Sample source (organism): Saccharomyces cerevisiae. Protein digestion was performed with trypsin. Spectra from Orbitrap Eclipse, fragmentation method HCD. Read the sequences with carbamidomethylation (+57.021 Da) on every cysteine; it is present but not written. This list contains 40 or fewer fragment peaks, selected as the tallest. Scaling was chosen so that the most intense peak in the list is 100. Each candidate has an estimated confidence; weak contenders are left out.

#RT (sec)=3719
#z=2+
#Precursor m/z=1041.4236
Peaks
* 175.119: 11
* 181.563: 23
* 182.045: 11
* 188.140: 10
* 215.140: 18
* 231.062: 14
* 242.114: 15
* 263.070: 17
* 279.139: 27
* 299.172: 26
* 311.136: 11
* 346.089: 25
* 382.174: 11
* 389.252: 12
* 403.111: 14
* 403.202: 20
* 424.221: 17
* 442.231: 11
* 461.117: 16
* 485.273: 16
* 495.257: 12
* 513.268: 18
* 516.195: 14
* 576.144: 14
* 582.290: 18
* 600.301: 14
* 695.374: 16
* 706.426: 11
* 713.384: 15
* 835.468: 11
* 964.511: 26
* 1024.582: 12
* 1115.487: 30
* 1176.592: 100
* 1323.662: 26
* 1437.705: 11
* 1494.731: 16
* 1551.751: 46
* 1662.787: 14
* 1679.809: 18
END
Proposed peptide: APGSSLSIGDDDIDDDDDM[+15.9949]I
Confidence in the match: highly likely, 90%
Modifications: oxidation on M19 | Theoretical neutral mass: 2080.8267 Da | Mass error: +2.9 ppm | Explained intensity: 36% | Bonds covered: 5 of 19 | Protein match: Golgi apparatus membrane protein TVP15 (TVP15, Q03860) | Residues: 124-143 | Taxon: Saccharomyces cerevisiae | Neutral mass: 2080.833 Da | Residues whose order the peaks leave open: A1-L6, G9-D12, I13-D18, M19-I20
Annotated peaks:
- b12, 1115.487
- y2, 279.139
- DDD internal, 346.089
- b6, 513.268
- b7-H2O, 582.290
- y2-CH4SO, 215.140
- DDDD internal, 461.117
- b8-H2O, 695.374
- a6, 485.273
- b8, 713.384
- PGS internal, 242.114
- b7, 600.301
- GDDD internal, 403.111
- b6-H2O, 495.257
- PGSSL internal, 442.231
- b5-H2O, 382.174